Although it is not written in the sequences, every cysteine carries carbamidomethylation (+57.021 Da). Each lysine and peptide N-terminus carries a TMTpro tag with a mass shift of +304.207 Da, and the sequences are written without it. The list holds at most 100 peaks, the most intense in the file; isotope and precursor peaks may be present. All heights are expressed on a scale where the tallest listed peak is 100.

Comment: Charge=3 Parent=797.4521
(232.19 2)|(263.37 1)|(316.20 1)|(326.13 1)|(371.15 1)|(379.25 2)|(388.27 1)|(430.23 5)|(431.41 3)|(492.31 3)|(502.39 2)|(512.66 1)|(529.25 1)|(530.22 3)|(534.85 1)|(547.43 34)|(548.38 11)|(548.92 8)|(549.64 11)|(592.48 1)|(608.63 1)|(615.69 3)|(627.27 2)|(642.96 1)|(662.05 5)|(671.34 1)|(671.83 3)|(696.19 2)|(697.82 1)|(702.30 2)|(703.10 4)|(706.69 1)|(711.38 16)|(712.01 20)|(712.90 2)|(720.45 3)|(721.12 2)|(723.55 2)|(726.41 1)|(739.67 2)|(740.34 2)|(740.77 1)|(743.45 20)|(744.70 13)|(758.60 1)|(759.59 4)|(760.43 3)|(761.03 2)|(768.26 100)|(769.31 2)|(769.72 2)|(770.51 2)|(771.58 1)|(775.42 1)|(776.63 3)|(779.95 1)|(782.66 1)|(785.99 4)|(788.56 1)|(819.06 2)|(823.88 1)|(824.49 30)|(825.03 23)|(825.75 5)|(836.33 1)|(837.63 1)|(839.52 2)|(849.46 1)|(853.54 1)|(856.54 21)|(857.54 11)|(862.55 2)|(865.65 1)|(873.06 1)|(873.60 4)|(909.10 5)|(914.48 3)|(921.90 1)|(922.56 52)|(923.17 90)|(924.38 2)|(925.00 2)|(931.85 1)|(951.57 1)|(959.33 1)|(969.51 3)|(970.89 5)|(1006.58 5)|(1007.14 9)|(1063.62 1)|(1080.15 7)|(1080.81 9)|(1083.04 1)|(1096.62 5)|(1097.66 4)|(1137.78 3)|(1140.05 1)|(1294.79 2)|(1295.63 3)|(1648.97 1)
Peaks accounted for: {"768.26": "b12++", "922.56": "b15++", "547.43": "y5", "824.49": "b13++", "856.54": "y8", "743.45": "y7", "711.38": "b11++", "548.38": "y5 13C", "857.54": "y8 13C", "548.92": "b8++", "1080.15": "b18++", "662.05": "b10++", "1096.62": "b8", "1006.58": "b17++", "1097.66": "b8 13C", "969.51": "y9", "530.22": "y5-NH3", "379.25": "y3"}
Possible peptides:
1. HIADLAGNPEVILPVPAFNV - 0.99
Elemental formula: C105[13C]7H177N25[15N]2O30 | Calculated monoisotopic mass: 2389.3330 Da | Error: +0.6 ppm | Explained intensity: 51% | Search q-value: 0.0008 | Termini: one end was not made by the enzyme | Order not shown by the fragments: H1-N8, P9-E10, P14-V15, P16-A17, N19-V20

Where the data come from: Species of origin: Mus musculus. Conditions of this sample: material: retina; mixed conditions: nine mouse strains at 4, 12 and 18 months, both sexes, plus pooled carrier channel. Peptides were produced with trypsin as the protease. The measurements used Orbitrap Eclipse as the mass spectrometer and CID for fragmentation. Fragment m/z values are accurate only to about 0.5.